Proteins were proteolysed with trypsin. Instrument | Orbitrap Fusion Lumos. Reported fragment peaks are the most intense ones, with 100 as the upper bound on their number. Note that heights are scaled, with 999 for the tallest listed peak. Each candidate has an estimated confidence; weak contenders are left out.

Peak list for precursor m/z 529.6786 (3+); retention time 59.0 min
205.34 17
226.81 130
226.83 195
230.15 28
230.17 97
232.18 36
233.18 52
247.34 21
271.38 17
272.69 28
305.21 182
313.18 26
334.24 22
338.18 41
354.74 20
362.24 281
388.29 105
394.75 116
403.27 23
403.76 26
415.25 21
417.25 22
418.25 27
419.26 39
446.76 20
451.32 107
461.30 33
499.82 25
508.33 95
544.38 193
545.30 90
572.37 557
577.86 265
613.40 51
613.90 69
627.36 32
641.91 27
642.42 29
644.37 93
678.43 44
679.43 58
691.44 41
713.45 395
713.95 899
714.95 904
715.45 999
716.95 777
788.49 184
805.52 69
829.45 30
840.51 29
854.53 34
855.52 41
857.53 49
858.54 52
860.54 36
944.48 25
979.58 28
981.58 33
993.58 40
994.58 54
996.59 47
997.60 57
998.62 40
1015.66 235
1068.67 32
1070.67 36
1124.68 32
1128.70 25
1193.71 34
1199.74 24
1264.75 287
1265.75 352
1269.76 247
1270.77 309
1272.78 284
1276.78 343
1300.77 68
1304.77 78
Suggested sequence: (tmtpro)-GPIPLPTRK(tmtpro)
Confidence: firm, 98%
Share of listed intensity explained: 22% | Bonds covered: 5 of 8 | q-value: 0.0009 | Stretches of unproven order: P2-I3, P4-L5, T7-R8
Interpreted peaks: 572.37: b3, 362.24: b1, 1015.66: y6, 544.38: a3, 788.49: y4-NH3, 305.21: intact tag, 394.75: y4-NH3^2, 451.32: y1, 508.33: y6^2, 805.52: y4, 613.90: y8^2 iso1, 613.40: y8^2, 691.44: y3-NH3, 998.62: y6-NH3, 499.82: y6-NH3^2, 403.27: y4^2, 334.24: a1, 354.74: y3^2
Probably mixed in: (tmtpro)-NNLDNAVEQLR, charge 3, m/z 530.62; its peaks: 545.30: y4, 644.37: y5, 829.45: y7, 944.48: y8